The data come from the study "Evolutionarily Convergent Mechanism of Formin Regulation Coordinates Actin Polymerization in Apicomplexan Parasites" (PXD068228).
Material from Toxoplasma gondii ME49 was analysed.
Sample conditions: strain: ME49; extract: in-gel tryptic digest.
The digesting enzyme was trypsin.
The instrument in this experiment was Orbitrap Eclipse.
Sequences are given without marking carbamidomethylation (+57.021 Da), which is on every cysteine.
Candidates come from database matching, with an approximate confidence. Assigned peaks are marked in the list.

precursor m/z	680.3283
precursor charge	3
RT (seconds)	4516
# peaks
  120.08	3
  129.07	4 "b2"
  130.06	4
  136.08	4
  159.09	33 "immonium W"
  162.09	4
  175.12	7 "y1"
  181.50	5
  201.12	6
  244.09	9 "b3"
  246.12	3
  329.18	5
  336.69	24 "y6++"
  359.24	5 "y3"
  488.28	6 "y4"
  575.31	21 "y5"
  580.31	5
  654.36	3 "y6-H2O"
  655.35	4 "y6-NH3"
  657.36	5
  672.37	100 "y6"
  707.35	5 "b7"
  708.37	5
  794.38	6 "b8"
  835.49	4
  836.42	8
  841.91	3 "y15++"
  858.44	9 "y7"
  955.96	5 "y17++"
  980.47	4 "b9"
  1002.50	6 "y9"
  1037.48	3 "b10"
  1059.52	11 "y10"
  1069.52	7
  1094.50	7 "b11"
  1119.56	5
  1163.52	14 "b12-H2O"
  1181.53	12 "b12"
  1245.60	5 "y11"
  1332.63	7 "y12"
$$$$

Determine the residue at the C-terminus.
Residue: arginine (R).

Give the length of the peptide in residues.
19 residues.

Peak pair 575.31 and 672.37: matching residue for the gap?
The gap is 97.06, which matches proline (P), residue mass 97.05.

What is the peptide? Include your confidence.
{"GADIVNHSWGGSWPSEALR": "99%"}

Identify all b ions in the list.
b2, b3, b7, b8, b9, b10, b11 and b12.

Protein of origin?
subtilisin (SUB1, S8F5S3), residues 369 to 387.

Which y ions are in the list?
y1, y3, y4, y5, y6, y7, y9, y10, y11, y12, y15 and y17.